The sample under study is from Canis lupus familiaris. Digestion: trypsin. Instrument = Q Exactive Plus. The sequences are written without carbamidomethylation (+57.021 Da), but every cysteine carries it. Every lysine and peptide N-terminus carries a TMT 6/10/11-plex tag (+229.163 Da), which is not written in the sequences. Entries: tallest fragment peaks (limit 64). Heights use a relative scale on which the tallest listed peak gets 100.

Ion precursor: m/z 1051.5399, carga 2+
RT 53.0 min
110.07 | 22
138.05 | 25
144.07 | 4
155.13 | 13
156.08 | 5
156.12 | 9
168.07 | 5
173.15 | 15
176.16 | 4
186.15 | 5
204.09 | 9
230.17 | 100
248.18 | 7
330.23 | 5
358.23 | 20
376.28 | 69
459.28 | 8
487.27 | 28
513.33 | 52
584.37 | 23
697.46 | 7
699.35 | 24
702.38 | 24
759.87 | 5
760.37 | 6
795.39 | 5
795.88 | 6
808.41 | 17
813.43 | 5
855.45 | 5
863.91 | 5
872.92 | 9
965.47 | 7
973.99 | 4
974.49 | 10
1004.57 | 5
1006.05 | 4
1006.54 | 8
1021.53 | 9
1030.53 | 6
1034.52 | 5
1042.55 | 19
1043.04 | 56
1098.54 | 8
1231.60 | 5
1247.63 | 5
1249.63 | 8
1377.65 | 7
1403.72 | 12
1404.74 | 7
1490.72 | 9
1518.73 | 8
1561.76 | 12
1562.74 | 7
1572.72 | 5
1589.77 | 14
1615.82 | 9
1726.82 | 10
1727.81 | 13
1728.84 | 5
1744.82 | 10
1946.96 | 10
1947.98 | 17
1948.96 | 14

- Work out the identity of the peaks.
  Imm-H	110.07
cleaved tag	230.17
a1	330.23
b1	358.23
y1	376.28
a2	459.28
b2	487.27
y2	513.33
y3	584.37
y4	697.46
b4	699.35
y9++	702.38
b10++	759.87
b10++ 13C	760.37
b11++	795.39
y11++	808.41
b5	855.45
b12++	863.91
y12++	872.92
y6	1004.57
prec-H2O++	1042.55
prec-NH3++	1043.04
b7	1098.54
y8	1247.63
y9	1403.72
a10	1490.72
b10	1518.73
a11	1561.76
b11-NH3	1572.72
b11	1589.77
y11	1615.82
b12	1726.82
b12 13C	1727.81

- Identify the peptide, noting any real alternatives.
  QEPDRNECFLAHK (0.90)

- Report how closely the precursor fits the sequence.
  By calculation the m/z is 1051.5463, which means an error of -6.1 ppm.